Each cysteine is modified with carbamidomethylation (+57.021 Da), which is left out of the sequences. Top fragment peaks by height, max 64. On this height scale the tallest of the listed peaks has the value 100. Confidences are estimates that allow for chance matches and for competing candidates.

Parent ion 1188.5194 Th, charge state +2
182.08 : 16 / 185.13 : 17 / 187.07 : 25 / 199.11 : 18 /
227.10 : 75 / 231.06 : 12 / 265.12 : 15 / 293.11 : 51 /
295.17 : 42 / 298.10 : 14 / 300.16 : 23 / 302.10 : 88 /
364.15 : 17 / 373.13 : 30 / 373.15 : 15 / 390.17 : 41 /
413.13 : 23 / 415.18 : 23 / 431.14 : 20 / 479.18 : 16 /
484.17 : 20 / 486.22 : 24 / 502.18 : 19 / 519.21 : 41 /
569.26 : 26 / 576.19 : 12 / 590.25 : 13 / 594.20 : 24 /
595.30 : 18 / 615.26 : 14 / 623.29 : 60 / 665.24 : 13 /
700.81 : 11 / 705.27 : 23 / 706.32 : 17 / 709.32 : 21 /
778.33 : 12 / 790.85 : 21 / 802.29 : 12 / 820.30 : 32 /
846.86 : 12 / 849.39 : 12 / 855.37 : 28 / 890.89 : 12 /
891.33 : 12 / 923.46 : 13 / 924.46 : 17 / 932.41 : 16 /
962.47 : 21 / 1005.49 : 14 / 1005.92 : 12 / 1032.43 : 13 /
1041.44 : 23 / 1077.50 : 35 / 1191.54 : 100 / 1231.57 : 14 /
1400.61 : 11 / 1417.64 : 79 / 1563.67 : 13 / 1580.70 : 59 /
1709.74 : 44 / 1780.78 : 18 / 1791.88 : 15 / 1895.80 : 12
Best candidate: GEWIHPEIDNPEYEADDALY [99%]
PTMs: none
Precursor error: +0.5 ppm
Intensity explained: 78%
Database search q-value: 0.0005
From protein: Calreticulin (PLOB_00030976, A0ABN8MUR4)
Organism: Porites lobata
Specificity: one end was not made by the enzyme
Fragment ions:
* 182.08 = y1 +Y
* 295.17 = y2 +L
* 187.07 = b2 +GE
* 373.15 = b3 +W
* 623.29 = b5 +IH
* 849.39 = b7 +PE
* 962.47 = b8 +I
* 1077.50 = b9 +D
* 1191.54 = b10 +N
* 1417.64 = b12 +PE
* 709.32 = b12^2
* 1580.70 = b13 +Y
* 790.85 = b13^2
* 1709.74 = b14 +E
* 855.37 = b14^2
* 1780.78 = b15 +A
* 890.89 = b15^2
* 1895.80 = b16 +D
* 1005.92 = b17^2 +D
* 1041.44 = b18^2 +A
* 778.33 = y7-18
* 1400.61 = b12-17
* 700.81 = b12-17^2
* 1563.67 = b13-17
* 846.86 = b14-17^2
* 1032.43 = b18-18^2
* 595.30 = a5
* 185.13 = int. AL
* 199.11 = int. PE-28
* 227.10 = int. PE
* 231.06 = int. DD
* 265.12 = int. EY-28
* 293.11 = int. EY
* 300.16 = int. DAL
* 302.10 = int. ADD
* 364.15 = int. YEA
* 390.17 = int. PEY
* 415.18 = int. DDAL
* 431.14 = int. EADD
* 479.18 = int. YEAD
* 519.21 = int. PEYE
* 569.26 = int. PEIDN
* 590.25 = int. PEYEA
* 705.27 = int. PEYEAD

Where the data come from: The sample under study is from Porites lobata. Recorded for this sample: material: coral fragment; extract: host S9 post-mitochondrial protein fraction, tryptic digest. The protease used was trypsin. Precursors were fragmented using HCD; instrument: Q Exactive.